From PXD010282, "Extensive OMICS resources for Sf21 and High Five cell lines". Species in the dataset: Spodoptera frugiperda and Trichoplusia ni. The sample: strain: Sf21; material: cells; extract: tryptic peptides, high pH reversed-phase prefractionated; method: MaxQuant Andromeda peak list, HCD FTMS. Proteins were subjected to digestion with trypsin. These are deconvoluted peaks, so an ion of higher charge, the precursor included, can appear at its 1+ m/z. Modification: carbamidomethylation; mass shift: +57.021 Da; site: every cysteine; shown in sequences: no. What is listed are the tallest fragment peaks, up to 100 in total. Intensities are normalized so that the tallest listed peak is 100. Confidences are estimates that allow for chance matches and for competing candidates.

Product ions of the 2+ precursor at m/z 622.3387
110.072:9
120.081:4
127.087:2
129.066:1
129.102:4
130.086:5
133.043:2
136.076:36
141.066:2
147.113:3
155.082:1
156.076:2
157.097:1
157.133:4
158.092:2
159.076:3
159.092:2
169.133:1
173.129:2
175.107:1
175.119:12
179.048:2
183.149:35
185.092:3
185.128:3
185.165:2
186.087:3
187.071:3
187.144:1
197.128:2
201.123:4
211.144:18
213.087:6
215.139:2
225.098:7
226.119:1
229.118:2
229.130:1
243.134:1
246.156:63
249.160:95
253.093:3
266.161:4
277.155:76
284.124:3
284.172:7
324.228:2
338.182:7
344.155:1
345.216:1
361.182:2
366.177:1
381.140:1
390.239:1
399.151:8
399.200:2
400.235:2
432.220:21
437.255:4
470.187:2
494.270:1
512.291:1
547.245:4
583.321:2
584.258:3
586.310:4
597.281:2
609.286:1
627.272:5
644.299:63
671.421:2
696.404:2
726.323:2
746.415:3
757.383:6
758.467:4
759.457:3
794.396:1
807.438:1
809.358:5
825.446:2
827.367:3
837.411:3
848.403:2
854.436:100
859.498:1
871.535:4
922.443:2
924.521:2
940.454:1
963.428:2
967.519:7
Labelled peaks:
- 175.119: y1
- 246.156: y2
- 361.182: y3
- 432.220: y4
- 547.245: y5
- 644.299: y6
- 757.383: y7
- 854.436: y8
- 967.519: y9
- 277.155: b2
- 390.239: b3
- 158.092: y1-NH3
- 229.130: y2-NH3
- 344.155: y3-NH3
- 627.272: y6-NH3
- 837.411: y8-NH3
- 249.160: a2
- 159.076: DA-CO internal
- 183.149: IP-CO internal
- 185.092: PD-CO internal
- 187.071: DA internal
- 211.144: IP internal
- 213.087: PD internal
- 284.124: PDA internal
- 324.228: IPL internal
- 399.151: PDAD internal
- 470.187: PDADA internal
- 609.286: PLPDAD internal
- 136.076: Y immonium
First choice: LYIPLPDADAR (0.99)
PTMs: none; Molecular formula: C57H90N14O17; Monoisotopic mass: 1242.6608 Da; Mass error: +1.6 ppm; Matched intensity: 78%; Backbone bonds with an ion: 9 of 10; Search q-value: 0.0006; Neutral mass: 1242.663 Da; Stretches of unproven order: L1-Y2